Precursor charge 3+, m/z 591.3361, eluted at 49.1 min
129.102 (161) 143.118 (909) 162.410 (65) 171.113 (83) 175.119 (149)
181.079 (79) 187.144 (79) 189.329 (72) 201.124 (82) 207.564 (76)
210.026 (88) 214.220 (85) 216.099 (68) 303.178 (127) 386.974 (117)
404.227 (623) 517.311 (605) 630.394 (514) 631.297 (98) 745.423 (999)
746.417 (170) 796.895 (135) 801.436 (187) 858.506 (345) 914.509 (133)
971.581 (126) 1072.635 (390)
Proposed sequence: GLGTNEKTLIDILTQR (prob. 99%)
Calculated mass: 1770.9840 Da | Error: +1.4 ppm | Share of listed intensity explained: 78% | Backbone bonds with an ion: 10 of 15 | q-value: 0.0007 | Protein match: Annexin (LOC106570892, A0A1S3M7G8) | Residues: 33-48 | Organism: Salmo salar | Residues the ladder does not order: G1-L2, G3-K7
Fragment ions:
129.102 (161)(?) 143.118 (909)(a2) 162.410 (65)(?) 171.113 (83)(b2) 175.119 (149)(y1)
181.079 (79)(?) 187.144 (79)(?) 189.329 (72)(?) 201.124 (82)(?) 207.564 (76)(?)
210.026 (88)(?) 214.220 (85)(?) 216.099 (68)(internal TN) 303.178 (127)(y2) 386.974 (117)(?)
404.227 (623)(y3) 517.311 (605)(y4) 630.394 (514)(y5) 631.297 (98)(?) 745.423 (999)(y6)
746.417 (170)(?) 796.895 (135)(?) 801.436 (187)(y14++) 858.506 (345)(y7) 914.509 (133)(?)
971.581 (126)(y8) 1072.635 (390)(y9)

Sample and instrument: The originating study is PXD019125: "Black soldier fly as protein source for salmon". Species: Salmo salar. Protease used: trypsin. Instrument: Q Exactive (fragmentation by HCD).